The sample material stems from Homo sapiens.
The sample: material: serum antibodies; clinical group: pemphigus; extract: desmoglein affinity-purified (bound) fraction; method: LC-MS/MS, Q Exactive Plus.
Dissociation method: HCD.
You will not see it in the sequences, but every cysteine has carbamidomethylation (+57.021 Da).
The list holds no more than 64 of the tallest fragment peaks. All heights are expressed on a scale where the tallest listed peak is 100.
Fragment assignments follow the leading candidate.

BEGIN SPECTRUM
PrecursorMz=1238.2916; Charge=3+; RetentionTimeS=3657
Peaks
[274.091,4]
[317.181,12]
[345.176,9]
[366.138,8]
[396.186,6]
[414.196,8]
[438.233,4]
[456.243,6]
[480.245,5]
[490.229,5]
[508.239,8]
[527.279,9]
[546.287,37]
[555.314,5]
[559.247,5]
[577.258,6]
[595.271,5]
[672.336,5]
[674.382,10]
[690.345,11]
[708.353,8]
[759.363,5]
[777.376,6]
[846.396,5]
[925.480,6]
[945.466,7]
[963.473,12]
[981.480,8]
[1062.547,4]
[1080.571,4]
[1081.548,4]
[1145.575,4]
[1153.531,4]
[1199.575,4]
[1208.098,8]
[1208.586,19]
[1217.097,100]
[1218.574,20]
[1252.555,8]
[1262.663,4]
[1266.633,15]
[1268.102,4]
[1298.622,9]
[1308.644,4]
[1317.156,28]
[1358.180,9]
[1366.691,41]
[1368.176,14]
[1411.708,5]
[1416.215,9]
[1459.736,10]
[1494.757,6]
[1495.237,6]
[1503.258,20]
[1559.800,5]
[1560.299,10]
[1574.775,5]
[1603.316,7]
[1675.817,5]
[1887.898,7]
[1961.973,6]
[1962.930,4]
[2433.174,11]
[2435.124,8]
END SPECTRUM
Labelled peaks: y_5 546.287, y_6 674.382, y_8 925.480, y_11 1298.622, y_12 1411.708, y_13 1574.775, y_14 1675.817, y_17 1961.973, y_19^2 1081.548, y_22 2433.174, y_22^2 1217.097, y_23^2 1266.633, y_24^2 1317.156, y_25^2 1366.691, y_26^2 1416.215, y_27^2 1459.736, y_28^2 1503.258, y_29^2 1559.800, y_30^2 1603.316, b_4 345.176, b_5 508.239, b_6 595.271, b_7 708.353, b_10 981.480, b_11 1080.571, y_16-NH3 1887.898, y_22-H2O^2 1208.098, y_22-NH3^2 1208.586, y_24-NH3^2 1308.644, y_25-NH3^2 1358.180, y_28-NH3^2 1494.757, b_5-H2O 490.229, b_6-H2O 577.258, b_7-H2O 690.345, b_8-H2O 777.376, b_10-H2O 963.473, b_11-H2O 1062.547, b_13-H2O 1262.663, a_4 317.181, a_5 480.245, y_29^2 13C 1560.299
Candidates:
1) SSGLYSLSSVVTVPSSSLGTQTYICNVNHKPSNTK (confidence 99%)
Mods: only the fixed ones | Cleavages seen: 19 of 34 | Residues whose order the peaks leave open: S1-L4, P14-S16, S17-L18, G19-Q21, C25-V27, N28-H29, P31-K35